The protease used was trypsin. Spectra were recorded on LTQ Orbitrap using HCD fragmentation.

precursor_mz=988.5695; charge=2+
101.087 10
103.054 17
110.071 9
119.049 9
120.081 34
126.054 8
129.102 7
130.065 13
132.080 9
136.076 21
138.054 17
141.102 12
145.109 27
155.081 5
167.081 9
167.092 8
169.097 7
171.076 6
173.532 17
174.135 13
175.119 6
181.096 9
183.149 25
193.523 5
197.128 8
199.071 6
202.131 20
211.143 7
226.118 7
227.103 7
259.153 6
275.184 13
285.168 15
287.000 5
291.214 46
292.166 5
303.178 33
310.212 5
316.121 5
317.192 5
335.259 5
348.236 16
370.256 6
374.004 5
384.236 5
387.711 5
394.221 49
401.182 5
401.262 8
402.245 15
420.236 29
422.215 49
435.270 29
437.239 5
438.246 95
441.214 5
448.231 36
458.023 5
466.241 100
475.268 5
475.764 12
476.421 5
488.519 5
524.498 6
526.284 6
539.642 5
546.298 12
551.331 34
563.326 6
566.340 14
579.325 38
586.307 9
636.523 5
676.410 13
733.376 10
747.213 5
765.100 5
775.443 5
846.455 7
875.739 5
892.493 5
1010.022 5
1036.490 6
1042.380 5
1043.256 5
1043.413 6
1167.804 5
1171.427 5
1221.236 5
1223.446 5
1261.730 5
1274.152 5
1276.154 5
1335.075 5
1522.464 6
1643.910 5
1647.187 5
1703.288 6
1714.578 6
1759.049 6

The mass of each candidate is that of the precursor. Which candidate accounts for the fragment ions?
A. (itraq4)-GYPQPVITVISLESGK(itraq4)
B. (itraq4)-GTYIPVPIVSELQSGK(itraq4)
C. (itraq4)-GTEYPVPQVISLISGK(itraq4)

(itraq4)-GTYIPVPIVSELQSGK(itraq4), listed as B.

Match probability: 99%
Peak annotations: 136.08: Y immonium | 145.11: whole tag | 174.14: a1 | 183.15: int(IP-CO) | 197.13: int(PV) | 202.13: b1 | 211.14: int(IP) | 275.18: a2 | 285.17: b2-H2O | 291.21: y1 | 303.18: b2 | 310.21: int(IPV) | 348.24: y2 | 435.27: y3 | 438.25: a3 | 448.23: b3-H2O | 466.24: b3 | 526.28: int(PIVSE) | 546.30: y4-NH3 | 551.33: a4 | 563.33: y4 | 579.33: b4 | 676.41: y5 | 775.44: b6 | 892.49: y7